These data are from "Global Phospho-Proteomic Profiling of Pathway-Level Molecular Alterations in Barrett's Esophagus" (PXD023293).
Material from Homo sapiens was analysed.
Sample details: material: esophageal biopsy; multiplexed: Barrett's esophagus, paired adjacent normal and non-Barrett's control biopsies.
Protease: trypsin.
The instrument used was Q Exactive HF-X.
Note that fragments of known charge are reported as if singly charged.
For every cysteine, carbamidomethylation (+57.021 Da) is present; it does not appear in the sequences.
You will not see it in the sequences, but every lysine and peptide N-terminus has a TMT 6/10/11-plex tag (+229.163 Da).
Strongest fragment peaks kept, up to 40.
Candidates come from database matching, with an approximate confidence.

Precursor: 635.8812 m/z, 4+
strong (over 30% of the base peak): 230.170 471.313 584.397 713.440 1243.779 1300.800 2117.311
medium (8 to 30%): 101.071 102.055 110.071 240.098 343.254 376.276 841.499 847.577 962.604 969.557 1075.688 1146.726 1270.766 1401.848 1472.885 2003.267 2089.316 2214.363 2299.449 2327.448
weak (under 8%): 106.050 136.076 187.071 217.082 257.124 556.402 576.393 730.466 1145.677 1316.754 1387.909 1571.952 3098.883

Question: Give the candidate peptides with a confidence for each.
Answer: LQLEQQVATGPALDNKK, confident, 99%

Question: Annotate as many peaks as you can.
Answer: 376.276 y1, 847.577 y3, 962.604 y4, 1075.688 y5, 1146.726 y6, 1243.779 y7, 1300.800 y8, 1401.848 y9, 1472.885 y10, 1571.952 y11, 343.254 b1, 471.313 b2, 584.397 b3, 713.440 b4, 841.499 b5, 969.557 b6, 556.402 a3, 257.124 int. QQ, 101.071 Q immonium, 102.055 E immonium, 230.170 tag ion

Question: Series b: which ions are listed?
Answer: b1, b2, b3, b4, b5 and b6.

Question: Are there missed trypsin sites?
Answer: 1, C-terminal to K16.

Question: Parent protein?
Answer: Plexin-B2 (PLXNB2, O15031), residues 61 to 77.

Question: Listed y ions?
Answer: y1, y3, y4, y5, y6, y7, y8, y9, y10 and y11.